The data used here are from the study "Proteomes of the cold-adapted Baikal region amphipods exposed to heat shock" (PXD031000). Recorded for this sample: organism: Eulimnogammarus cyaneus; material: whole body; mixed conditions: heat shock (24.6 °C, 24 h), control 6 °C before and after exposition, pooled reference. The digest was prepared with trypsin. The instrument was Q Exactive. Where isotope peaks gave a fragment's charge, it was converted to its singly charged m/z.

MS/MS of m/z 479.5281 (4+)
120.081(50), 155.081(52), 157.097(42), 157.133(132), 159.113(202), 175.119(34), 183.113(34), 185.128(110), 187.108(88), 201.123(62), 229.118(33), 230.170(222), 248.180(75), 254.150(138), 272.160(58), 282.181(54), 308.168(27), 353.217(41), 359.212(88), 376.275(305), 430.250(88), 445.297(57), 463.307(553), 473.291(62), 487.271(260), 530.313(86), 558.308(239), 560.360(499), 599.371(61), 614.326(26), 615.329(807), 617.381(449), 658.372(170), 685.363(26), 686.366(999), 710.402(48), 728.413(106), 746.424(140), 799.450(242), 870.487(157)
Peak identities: b6 686.37, b5 615.33, y2 463.31, y3 560.36, y4 617.38, y1 376.28, b3 487.27, b7 799.45, b4 558.31, intact tag 230.17, internal SV-CO 159.11, a6 658.37, b8 870.49, y5 746.42, internal AIS-H2O 254.15, internal AL-CO 157.13, internal AL 185.13, y5-H2O 728.41, b2 430.25, b1 359.21, internal SV 187.11, a4 530.31, internal IS 201.12, y4-H2O 599.37, internal AIS 272.16, y2-H2O 445.30, internal GP 155.08, internal IS-H2O 183.11, internal VE 229.12
What it could be: {"(tmt)-EAGAGALAISVEGPSK(tmt)": "99%"}
Modified residues: a TMT 6/10/11-plex tag on the N-terminus and a TMT 6/10/11-plex tag on K16 | Molecular formula: C78[13C]8H145N19[15N]2O27 | Calculated mass: 1914.0828 Da | Precursor error: +0.3 ppm | Matched intensity: 93% | Backbone bonds with an ion: 13 of 15 | Observed mass: 1914.083 Da | Order not shown by the fragments: I9-V11